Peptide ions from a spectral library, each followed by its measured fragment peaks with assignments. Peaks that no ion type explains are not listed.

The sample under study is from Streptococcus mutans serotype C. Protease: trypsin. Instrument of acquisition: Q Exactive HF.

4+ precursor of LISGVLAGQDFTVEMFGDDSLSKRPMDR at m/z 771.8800
227.176(35) "b2"; 244.129(74) "internal-SGV"; 357.214(41) "internal-ISGV"; 442.303(19) "a5"; 470.297(26) "b5"; 518.238(28) "y4";
545.292(41) "y9^2"; 602.809(35) "y10^2"; 688.832(70) "y12^2"; 762.366(74) "y13^2"; 827.888(67) "y14^2"; 883.409(22) "y15-H2O^2";
883.901(29) "y15-NH3^2"; 892.408(100) "y15^2"; 941.948(52) "y16^2"; 954.523(19) "b10"; 992.460(50) "y17^2"; 1066.001(32) "y18^2";
1066.497(46) "y18^2 iso1"; 1123.516(24) "y19^2"; 1124.018(41) "y19^2 iso1"; 1184.626(18) "b12-H2O"; 1216.059(32) "y21^2"; 1251.574(32) "y22^2"
Match probability: 0.99

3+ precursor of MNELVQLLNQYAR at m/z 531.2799
136.075(12) "immonium Y"; 158.092(4) "y1-NH3"; 175.118(22) "y1"; 226.082(3) "internal-NE-H2O"; 228.133(16) "internal-VQ"; 229.131(3) "y2-NH3";
243.108(9) "internal-NQ"; 243.134(4) "internal-EL"; 244.091(16) "internal-NE"; 246.090(15) "b2"; 246.155(13) "y2"; 341.218(10) "internal-LVQ";
357.178(17) "internal-NEL"; 375.132(28) "b3"; 392.194(4) "y3-NH3"; 406.173(3) "internal-NQY"; 409.217(18) "y3"; 471.190(5) "b4-NH3";
488.216(26) "b4"; 537.276(19) "y4"; 587.286(17) "b5"; 634.292(18) "y5-NH3"; 651.319(100) "y5"; 698.315(4) "b6-NH3";
715.337(13) "b6"; 747.375(13) "y6-NH3"; 764.404(39) "y6"; 877.490(21) "y7"
Match probability: 0.99

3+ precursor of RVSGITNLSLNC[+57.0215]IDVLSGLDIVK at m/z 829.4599
201.123(13) "internal-LS"; 246.181(18) "y2"; 275.080(19) "internal-NC[+57.0215]"; 359.264(13) "y3"; 373.171(17) "internal-SGLD"; 388.164(11) "internal-LNC[+57.0215]";
389.148(17) "internal-C[+57.0215]ID"; 455.758(15) "b9-H2O^2"; 474.291(21) "y4"; 503.190(13) "internal-NC[+57.0215]ID"; 513.314(35) "b5"; 614.361(19) "b6";
644.397(37) "y6"; 658.341(35) "b12^2"; 728.404(63) "b7"; 731.428(74) "y7"; 813.491(26) "a8"; 841.487(54) "b8";
844.512(67) "y8"; 900.524(9) "a9"; 910.509(44) "b9-H2O"; 928.518(64) "b9"; 943.581(32) "y9"; 1013.608(28) "a10";
1041.602(56) "b10"; 1058.608(100) "y10"; 1155.646(40) "b11"; 1171.688(34) "y11"; 1315.680(16) "b12"; 1331.722(15) "y12";
1445.764(16) "y13"; 1543.785(14) "b14"
Match probability: 0.99